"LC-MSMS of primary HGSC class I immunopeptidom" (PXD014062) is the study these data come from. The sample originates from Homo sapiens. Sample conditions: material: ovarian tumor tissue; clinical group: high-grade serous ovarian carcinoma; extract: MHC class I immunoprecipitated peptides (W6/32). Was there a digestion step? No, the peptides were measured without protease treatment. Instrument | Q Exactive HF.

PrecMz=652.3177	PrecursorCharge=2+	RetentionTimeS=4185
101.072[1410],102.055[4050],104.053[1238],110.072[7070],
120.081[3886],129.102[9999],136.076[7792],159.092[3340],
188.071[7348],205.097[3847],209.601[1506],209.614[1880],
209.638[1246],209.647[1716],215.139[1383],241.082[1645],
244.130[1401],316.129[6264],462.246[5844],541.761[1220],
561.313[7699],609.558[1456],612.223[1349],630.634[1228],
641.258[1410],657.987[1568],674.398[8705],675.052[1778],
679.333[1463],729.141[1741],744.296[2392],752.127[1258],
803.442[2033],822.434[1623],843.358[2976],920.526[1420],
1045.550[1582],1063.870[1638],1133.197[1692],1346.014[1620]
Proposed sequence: EENQELVTRW
Confidence: 99%
Mods: none
Formula: C56H86N16O20
Precursor mass error: +0.3 ppm
Intensity explained: 35%
Cleavages seen: 6 of 9
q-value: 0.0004
Taxon: Homo sapiens
Order not fixed by the main ion series: N3-Q4, T8-R9
Peak identities:
mz,ion
674.398,y5+
561.313,y4+
462.246,y3+
102.055,a1+
205.097,y1+
159.092,imm(W)
803.442,y6+
241.082,b2-H2O+
1045.550,y8+
101.072,imm(Q)
612.223,b5-H2O+
541.761,b9-NH3++